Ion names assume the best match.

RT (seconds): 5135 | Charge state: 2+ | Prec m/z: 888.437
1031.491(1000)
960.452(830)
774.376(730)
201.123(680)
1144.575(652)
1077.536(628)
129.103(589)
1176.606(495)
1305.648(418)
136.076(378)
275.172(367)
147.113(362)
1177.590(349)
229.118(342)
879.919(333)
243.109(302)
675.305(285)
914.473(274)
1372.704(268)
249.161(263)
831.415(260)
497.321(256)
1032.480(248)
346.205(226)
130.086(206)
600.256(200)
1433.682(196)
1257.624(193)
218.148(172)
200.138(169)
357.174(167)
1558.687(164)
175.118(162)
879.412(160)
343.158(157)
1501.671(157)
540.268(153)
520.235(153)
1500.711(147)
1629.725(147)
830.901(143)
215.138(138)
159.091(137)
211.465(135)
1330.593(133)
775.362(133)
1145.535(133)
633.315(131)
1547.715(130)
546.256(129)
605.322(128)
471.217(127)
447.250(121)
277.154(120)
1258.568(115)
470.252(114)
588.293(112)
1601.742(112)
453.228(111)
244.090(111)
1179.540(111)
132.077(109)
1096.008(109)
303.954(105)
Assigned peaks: none
Leading candidate: no peptide assigned
Neutral mass: 1774.859 Da

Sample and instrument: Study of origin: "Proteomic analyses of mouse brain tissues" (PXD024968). The analysed material came from Mus musculus. Peptides were generated by digestion with trypsin. Tandem mass spectra were obtained on Q Exactive HF by means of HCD fragmentation.